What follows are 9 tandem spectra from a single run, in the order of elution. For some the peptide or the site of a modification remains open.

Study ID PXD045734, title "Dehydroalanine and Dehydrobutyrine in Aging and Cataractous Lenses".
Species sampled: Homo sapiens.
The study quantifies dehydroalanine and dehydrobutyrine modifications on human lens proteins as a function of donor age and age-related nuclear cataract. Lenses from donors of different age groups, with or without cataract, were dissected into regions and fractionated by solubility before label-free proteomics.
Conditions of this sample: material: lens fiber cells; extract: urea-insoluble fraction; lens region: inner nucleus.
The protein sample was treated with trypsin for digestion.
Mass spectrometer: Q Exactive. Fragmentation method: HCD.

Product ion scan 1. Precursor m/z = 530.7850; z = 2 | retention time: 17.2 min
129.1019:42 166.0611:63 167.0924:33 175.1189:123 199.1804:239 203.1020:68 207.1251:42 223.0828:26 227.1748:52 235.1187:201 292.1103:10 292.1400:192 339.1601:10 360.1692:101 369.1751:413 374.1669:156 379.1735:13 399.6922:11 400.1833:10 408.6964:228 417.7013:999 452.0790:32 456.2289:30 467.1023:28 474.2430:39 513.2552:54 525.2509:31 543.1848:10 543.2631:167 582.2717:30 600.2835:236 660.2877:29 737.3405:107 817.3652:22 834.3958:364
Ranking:
- LIPHSGSH[+57.0215]R: 0.70
- LIPH[+57.0215]SGSHR: 0.05
These differ only in where the modification sits.
Fragment assignments for the first candidate:
  175.1189 y1
  199.1804 a2
  207.1251 internal-PH-CO
  227.1748 b2
  235.1187 internal-PH
  360.1692 y6-H2O²⁺
  369.1751 y6²⁺
  379.1735 internal-PHSG
  408.6964 y7-H2O²⁺
  417.7013 y7²⁺
  456.2289 y3
  474.2430 y8²⁺
  513.2552 y4
  582.2717 y5-H2O
  600.2835 y5
  660.2877 internal-PHSGSH[+57.0215]
  737.3405 y6
  817.3652 y7-NH3
  834.3958 y7

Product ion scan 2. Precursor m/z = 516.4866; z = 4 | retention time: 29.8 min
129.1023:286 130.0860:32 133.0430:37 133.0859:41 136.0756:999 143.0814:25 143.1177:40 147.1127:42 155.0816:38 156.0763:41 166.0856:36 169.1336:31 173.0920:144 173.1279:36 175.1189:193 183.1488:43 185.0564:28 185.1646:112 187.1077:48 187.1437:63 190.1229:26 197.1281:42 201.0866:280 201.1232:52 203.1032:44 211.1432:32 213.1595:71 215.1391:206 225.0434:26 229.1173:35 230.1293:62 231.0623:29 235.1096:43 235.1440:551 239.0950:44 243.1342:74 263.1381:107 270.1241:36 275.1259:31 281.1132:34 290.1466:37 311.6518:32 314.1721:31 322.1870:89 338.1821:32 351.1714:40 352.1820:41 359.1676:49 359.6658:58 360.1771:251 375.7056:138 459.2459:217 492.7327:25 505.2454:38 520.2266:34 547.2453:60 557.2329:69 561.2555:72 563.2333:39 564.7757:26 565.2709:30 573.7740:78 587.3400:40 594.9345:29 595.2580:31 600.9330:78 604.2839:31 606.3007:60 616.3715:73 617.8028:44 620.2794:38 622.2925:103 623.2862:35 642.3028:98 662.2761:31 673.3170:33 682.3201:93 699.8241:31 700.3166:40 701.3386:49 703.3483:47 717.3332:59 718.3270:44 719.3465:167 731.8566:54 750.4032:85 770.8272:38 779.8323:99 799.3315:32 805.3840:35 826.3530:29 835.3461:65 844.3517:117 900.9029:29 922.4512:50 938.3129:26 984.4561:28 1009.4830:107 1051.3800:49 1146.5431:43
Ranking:
- YVLEC[+57.0215]DHHSGDYKHFR: 0.99
Fragment assignments:
  133.0430 imm(C(cam))
  136.0756 imm(Y)
  175.1189 y1
  185.1646 internal-VL-CO
  213.1595 internal-VL
  215.1391 internal-LE-CO
  230.1293 y3²⁺
  235.1440 a2
  243.1342 internal-LE
  263.1381 b2
  275.1259 internal-HH
  322.1870 y2
  375.7056 y5²⁺
  459.2459 y3
  505.2454 y8²⁺
  520.2266 y12³⁺
  563.2333 y13³⁺
  573.7740 y9²⁺
  587.3400 y4
  600.9330 y14³⁺
  642.3028 y10²⁺
  699.8241 y11²⁺
  750.4032 y5
  770.8272 y12-H2O²⁺
  779.8323 y12²⁺
  835.3461 y13-H2O²⁺
  844.3517 y13²⁺
  900.9029 y14²⁺
  922.4512 y7
  1009.4830 y8
  1146.5431 y9

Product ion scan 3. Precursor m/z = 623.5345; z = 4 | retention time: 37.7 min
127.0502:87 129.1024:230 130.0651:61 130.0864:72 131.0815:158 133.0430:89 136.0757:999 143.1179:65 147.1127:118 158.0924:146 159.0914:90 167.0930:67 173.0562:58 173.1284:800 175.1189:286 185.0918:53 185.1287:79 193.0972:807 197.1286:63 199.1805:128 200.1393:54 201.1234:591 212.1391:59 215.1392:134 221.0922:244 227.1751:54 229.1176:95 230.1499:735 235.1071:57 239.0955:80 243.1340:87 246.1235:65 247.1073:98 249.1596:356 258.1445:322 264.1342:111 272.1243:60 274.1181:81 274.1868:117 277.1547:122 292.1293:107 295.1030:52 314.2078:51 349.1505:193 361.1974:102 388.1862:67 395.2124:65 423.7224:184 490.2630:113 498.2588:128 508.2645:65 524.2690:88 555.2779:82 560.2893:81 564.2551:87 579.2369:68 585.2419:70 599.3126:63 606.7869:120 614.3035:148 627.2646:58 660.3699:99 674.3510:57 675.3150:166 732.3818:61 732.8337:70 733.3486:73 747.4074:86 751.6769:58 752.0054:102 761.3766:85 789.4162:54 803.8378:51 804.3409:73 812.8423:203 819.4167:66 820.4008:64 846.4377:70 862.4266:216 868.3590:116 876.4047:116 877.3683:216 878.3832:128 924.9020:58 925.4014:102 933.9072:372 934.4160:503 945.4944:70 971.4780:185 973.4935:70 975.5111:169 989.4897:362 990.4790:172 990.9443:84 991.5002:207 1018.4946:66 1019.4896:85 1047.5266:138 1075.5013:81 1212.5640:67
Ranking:
- GYQYILEC[+57.0215]DHHGGDYK[+57.0215]HWR: 0.40
- GYQYILEC[+57.0215]DHHGGDYKH[+57.0215]WR: 0.20
- GYQYILEC[+57.0215]DHHGGD[+57.0215]YKHWR: 0.05
- GYQYILEC[+57.0215]DHH[+57.0215]GGDYKHWR: 0.05
These differ only in where the modification sits.
Fragment assignments for the first candidate:
  133.0430 imm(C(cam))
  136.0757 imm(Y)
  158.0924 y1-NH3
  159.0914 imm(W)
  175.1189 y1
  193.0972 a2
  221.0922 b2
  349.1505 b3
  361.1974 y2
  423.7224 y5²⁺
  498.2588 y3
  585.2419 y13³⁺
  606.7869 y9²⁺
  675.3150 y10²⁺
  732.8337 y11²⁺
  803.8378 y12-H2O²⁺
  804.3409 y12-H2O²⁺ 13C
  812.8423 y12²⁺
  846.4377 y5
  868.3590 y13-H2O²⁺
  877.3683 y13²⁺
  924.9020 y14-H2O²⁺
  925.4014 y14-NH3²⁺
  933.9072 y14²⁺
  934.4160 y14²⁺ 13C
  1018.4946 y7
  1075.5013 y8
  1212.5640 y9

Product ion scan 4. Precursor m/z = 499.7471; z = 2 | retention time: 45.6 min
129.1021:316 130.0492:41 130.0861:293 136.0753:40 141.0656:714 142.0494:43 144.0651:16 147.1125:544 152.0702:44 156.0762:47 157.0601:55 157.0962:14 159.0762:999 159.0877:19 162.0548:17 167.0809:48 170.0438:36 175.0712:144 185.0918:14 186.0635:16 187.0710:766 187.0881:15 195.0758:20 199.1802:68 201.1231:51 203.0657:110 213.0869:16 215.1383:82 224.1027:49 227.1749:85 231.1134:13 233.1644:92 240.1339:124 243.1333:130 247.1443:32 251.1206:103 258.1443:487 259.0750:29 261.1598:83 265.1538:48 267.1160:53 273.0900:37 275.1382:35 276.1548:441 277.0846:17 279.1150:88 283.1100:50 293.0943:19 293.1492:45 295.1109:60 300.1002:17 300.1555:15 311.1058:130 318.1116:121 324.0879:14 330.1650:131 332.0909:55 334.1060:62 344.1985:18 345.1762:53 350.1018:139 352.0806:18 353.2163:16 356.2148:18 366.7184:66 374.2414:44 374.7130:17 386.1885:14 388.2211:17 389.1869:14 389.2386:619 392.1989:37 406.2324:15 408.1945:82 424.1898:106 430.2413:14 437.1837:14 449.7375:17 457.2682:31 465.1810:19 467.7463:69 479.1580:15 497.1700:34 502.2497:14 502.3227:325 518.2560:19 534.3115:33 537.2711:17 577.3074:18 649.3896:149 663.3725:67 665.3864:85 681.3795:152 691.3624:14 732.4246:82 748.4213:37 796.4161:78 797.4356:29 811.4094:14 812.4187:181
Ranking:
- GEM[+31.9898]FILEK: 0.85
Fragment assignments:
  129.1021 y1-H2O
  130.0861 y1-NH3
  147.1125 y1
  159.0762 a2
  187.0710 b2
  199.1802 internal-IL-CO
  215.1383 internal-LE-CO
  227.1749 internal-IL
  233.1644 internal-FI-CO
  243.1333 internal-LE
  258.1443 y2-H2O
  261.1598 internal-FI
  276.1548 y2
  283.1100 internal-M[+31.9898]F-CO
  311.1058 internal-M[+31.9898]F
  332.0909 b3-H2O
  350.1018 b3
  356.2148 internal-ILE
  374.2414 internal-FIL
  389.2386 y3
  424.1898 internal-M[+31.9898]FI
  479.1580 b4-H2O
  497.1700 b4
  502.3227 y4
  537.2711 internal-M[+31.9898]FIL
  649.3896 y5
  812.4187 y6

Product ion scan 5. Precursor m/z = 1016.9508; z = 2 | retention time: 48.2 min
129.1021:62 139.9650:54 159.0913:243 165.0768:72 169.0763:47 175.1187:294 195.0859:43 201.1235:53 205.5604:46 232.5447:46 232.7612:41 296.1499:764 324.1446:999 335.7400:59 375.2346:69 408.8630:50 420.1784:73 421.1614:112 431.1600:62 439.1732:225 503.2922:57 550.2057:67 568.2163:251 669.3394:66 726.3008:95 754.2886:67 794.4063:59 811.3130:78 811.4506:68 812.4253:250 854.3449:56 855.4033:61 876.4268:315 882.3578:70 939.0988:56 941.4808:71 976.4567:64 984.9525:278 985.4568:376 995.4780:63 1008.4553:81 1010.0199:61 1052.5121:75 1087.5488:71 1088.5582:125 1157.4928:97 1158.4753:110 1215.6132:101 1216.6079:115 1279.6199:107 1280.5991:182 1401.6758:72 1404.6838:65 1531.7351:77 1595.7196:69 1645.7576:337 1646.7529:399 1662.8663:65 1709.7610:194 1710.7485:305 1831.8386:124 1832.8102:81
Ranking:
- HWN[+0.9840]EWGAFQPQ[+0.9840]M[+15.9949]QSLR: 0.70
- HWN[+0.9840]EWGAFQP[+15.9949]Q[+0.9840]MQSLR: 0.15
- HWN[+0.9840]EWGAFQPQM[+15.9949]Q[+0.9840]SLR: 0.10
These differ only in where the modification sits.
Fragment assignments for the first candidate:
  159.0913 imm(W)
  175.1187 y1
  201.1235 internal-SL
  296.1499 a2
  324.1446 b2
  375.2346 y3
  421.1614 b3-H2O
  431.1600 internal-WN[+0.9840]E
  439.1732 b3
  503.2922 y4
  550.2057 b4-H2O
  568.2163 b4
  726.3008 a5
  754.2886 b5
  811.3130 b6
  812.4253 y7-CH4SO
  876.4268 y7
  882.3578 b7
  984.9525 precursor-CH4SO²⁺
  985.4568 precursor-CH4SO²⁺ 13C
  1008.4553 precursor-NH3²⁺
  1087.5488 y9-CH4SO
  1157.4928 b9
  1215.6132 y11-CH4SO
  1216.6079 y11-CH4SO 13C
  1279.6199 y11
  1645.7576 y14-CH4SO
  1646.7529 y14-CH4SO 13C
  1709.7610 y14
  1831.8386 y15-CH4SO

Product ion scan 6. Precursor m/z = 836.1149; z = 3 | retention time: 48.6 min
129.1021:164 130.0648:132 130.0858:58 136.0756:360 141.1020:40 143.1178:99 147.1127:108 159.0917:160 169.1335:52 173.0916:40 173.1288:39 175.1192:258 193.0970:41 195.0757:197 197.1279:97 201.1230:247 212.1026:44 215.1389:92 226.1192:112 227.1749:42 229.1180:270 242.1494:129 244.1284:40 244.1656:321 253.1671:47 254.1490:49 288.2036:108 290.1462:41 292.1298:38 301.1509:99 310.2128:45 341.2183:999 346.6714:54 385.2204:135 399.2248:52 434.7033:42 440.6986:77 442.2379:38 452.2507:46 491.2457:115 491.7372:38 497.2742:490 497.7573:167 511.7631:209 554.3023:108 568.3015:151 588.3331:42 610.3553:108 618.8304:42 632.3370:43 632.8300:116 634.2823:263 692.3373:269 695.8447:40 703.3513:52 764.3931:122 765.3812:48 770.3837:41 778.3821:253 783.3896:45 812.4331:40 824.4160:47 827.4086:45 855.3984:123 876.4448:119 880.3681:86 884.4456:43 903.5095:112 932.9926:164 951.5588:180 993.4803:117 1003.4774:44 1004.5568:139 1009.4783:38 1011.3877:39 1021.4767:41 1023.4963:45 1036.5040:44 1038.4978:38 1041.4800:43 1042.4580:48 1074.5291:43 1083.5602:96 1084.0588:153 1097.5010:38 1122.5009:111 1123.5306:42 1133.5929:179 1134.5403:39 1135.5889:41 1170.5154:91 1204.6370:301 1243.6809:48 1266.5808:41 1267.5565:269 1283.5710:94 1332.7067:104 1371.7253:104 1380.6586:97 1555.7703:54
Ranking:
- LRDK[+58.0055]QWHLEGSFPVLATEPPK: 0.70
Fragment assignments:
  129.1021 y1-H2O
  130.0858 y1-NH3
  147.1127 y1
  159.0917 imm(W)
  244.1656 y2
  253.1671 b2-NH3
  292.1298 internal-GSF
  310.2128 internal-PVL
  341.2183 y3
  385.2204 b3
  452.2507 y4-H2O
  511.7631 b7²⁺
  554.3023 b4-NH3
  568.3015 b8²⁺
  632.8300 b9²⁺
  695.8447 b11-H2O²⁺
  778.3821 b12²⁺
  876.4448 b14²⁺
  932.9926 b15²⁺
  951.5588 y9
  1074.5291 b18-H2O²⁺
  1083.5602 b18²⁺
  1084.0588 b18²⁺ 13C
  1135.5889 b8
  1371.7253 y13
  1555.7703 b12

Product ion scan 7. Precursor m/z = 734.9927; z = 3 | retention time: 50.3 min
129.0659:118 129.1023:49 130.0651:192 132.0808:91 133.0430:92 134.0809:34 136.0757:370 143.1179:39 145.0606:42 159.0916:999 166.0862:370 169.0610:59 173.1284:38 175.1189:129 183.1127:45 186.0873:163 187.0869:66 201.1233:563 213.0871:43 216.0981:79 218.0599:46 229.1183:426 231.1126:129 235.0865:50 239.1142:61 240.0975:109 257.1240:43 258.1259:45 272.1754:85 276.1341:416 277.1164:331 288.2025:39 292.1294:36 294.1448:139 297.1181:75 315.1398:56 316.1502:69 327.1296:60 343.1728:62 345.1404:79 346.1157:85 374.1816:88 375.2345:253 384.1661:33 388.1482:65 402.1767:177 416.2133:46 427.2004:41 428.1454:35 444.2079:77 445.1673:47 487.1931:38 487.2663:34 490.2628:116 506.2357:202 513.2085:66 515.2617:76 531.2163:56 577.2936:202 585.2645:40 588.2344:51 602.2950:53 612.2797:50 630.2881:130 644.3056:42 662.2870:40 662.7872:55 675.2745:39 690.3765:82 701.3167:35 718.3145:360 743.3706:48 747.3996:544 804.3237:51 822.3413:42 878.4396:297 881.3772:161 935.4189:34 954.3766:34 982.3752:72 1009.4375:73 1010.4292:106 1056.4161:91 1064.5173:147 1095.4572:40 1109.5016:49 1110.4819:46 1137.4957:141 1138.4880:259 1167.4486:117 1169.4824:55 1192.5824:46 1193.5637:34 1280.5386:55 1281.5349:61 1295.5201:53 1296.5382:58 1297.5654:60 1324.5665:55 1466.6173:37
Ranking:
- RGEYPDYQQ[+0.9840]WMGLSDSIR selected as M+1: 0.65
- RGEYPDYQ[+0.9840]QWMGLSDSIR selected as M+1: 0.25
Fragment assignments for the first candidate:
  136.0757 imm(Y)
  159.0916 imm(W)
  175.1189 y1
  288.2025 y2
  316.1502 internal-LSD
  343.1728 b3
  375.2345 y3
  490.2628 y4
  506.2357 b4
  577.2936 y5
  662.7872 b10²⁺
  690.3765 y6
  718.3145 b6
  747.3996 y7
  878.4396 y8
  881.3772 b7
  1009.4375 b8
  1064.5173 y9
  1110.4819 a9
  1138.4880 b9
  1193.5637 y10
  1324.5665 b10

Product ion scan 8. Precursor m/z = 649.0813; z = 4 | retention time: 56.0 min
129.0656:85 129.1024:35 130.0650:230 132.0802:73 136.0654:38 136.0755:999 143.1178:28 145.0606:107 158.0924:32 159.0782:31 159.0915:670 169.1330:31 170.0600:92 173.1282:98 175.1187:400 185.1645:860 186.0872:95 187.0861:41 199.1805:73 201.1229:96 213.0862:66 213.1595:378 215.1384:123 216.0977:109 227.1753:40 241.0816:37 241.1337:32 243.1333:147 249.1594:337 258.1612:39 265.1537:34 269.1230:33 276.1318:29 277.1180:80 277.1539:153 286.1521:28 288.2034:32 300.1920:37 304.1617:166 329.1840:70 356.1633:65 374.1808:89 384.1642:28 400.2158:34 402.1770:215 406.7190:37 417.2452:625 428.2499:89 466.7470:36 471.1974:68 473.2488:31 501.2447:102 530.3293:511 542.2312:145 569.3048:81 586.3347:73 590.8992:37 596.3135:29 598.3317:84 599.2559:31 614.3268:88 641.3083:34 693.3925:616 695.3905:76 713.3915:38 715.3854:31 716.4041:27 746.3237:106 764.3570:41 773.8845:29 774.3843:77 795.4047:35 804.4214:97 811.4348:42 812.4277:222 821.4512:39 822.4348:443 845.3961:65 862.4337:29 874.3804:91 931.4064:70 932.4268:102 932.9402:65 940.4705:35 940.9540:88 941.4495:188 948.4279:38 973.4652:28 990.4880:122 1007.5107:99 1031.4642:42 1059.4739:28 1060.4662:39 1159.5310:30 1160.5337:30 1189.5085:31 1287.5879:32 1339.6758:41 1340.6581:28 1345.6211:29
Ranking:
- VLSGAWVGFEHAGFQGQQ[+0.9840]YILER: 0.80
- VLSGAWVGFEHAGFQGQ[+0.9840]QYILER: 0.15
These differ only in where the modification sits.
Fragment assignments for the first candidate:
  129.0656 internal-GA
  136.0755 imm(Y)
  145.0606 internal-SG
  158.0924 y1-NH3
  159.0915 imm(W)
  173.1282 internal-LS-CO
  175.1187 y1
  185.1645 a2
  186.0872 internal-QG
  199.1805 internal-IL-CO
  201.1229 internal-LS
  213.1595 b2
  215.1384 internal-LE-CO
  216.0977 internal-SGA
  227.1753 internal-IL
  243.1333 internal-LE
  249.1594 internal-YI-CO
  276.1318 internal-FQ
  277.1180 internal-FE
  277.1539 internal-YI
  286.1521 y2-H2O
  300.1920 b3
  304.1617 y2
  329.1840 internal-LSGA
  400.2158 y3-NH3
  402.1770 internal-SGAW
  417.2452 y3
  428.2499 b5
  466.7470 y7-H2O²⁺
  471.1974 internal-GFEH
  530.3293 y4
  586.3347 a6
  596.3135 b6-H2O
  614.3268 b6
  693.3925 y5
  695.3905 b7-H2O
  713.3915 b7
  774.3843 y13²⁺
  804.4214 y6-H2O
  822.4348 y6
  932.4268 y16-NH3²⁺
  940.9540 y16²⁺
  941.4495 y16²⁺ 13C
  990.4880 y17²⁺
  1007.5107 y8
  1339.6758 y11

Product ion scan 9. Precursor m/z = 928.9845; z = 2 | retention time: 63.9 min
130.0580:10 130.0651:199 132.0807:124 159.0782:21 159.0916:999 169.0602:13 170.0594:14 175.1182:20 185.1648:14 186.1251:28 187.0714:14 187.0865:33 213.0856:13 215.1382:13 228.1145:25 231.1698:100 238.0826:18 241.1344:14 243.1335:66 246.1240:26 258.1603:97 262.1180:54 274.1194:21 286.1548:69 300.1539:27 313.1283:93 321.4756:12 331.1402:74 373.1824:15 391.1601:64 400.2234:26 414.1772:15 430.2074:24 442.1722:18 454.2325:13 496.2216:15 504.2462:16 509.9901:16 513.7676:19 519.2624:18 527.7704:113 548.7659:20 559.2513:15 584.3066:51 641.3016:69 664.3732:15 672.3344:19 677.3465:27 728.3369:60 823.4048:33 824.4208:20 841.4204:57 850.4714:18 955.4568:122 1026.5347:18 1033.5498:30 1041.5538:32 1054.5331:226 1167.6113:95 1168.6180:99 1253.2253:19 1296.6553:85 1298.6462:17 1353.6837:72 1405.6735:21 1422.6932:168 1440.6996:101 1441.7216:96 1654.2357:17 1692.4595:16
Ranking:
- FNEIHSLNVLEGSWVL: 0.99
Fragment assignments:
  159.0916 imm(W)
  169.0602 internal-EG-H2O
  187.0714 internal-EG
  215.1382 internal-EI-CO
  231.1698 y2
  243.1335 internal-EI
  246.1240 internal-SW-CO
  258.1603 internal-WV-CO
  262.1180 b2
  274.1194 internal-SW
  286.1548 internal-WV
  300.1539 internal-LEG
  313.1283 internal-GSW-H2O
  331.1402 internal-GSW
  391.1601 b3
  430.2074 internal-GSWV
  504.2462 b4
  519.2624 b9-NH3²⁺
  527.7704 b9²⁺
  584.3066 b10²⁺
  641.3016 b5
  672.3344 y6-H2O
  677.3465 b12²⁺
  728.3369 b6
  823.4048 b7-H2O
  841.4204 b7
  955.4568 b8
  1026.5347 a9
  1054.5331 b9
  1167.6113 b10
  1168.6180 b10 13C
  1296.6553 b11
  1353.6837 b12
  1422.6932 b13-H2O
  1440.6996 b13